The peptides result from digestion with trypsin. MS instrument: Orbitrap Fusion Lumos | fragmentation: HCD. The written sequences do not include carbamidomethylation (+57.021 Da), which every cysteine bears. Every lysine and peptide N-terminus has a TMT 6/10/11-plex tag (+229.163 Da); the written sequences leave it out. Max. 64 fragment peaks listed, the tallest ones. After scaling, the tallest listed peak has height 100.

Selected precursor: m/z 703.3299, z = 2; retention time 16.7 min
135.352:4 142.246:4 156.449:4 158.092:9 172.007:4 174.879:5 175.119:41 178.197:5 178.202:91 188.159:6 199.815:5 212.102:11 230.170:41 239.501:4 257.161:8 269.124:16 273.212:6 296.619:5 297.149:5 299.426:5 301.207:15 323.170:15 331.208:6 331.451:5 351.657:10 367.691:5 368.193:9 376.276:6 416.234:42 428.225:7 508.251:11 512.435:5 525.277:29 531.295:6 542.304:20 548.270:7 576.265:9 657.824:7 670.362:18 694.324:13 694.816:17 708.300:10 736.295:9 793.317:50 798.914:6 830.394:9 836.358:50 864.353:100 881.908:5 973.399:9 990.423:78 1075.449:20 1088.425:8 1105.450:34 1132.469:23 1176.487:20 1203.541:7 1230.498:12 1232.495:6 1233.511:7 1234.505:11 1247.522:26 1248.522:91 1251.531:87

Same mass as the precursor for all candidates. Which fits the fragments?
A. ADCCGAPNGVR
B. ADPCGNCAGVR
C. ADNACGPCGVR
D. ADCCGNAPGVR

The answer is A. Matched b and y fragment ions: 15 for A, 8 for B, 8 for C and 13 for D.

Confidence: 99%
Annotated peaks: 864.353 [b6] | 990.423 [y9] | 793.317 [b5] | 836.358 [a6] | 416.234 [b2] | 230.170 [whole tag] | 175.119 [y1] | 1105.450 [y10] | 525.277 [y5-NH3] | 1132.469 [b9] | 1075.449 [b8] | 542.304 [y5] | 670.362 [y7] | 694.816 [parent-NH3(2+)] | 269.124 [internal PNG] | 301.207 [b1] | 694.324 [parent-H2O(2+)] | 212.102 [internal PN] | 708.300 [a4] | 736.295 [b4] | 368.193 [internal PNGV] | 158.092 [y1-NH3] | 830.394 [y8] | 973.399 [y9-NH3] | 576.265 [b3] | 1088.425 [y10-NH3] | 257.161 [y2-NH3] | 428.225 [y4-NH3] | 548.270 [a3] | 273.212 [a1] | 331.208 [y3]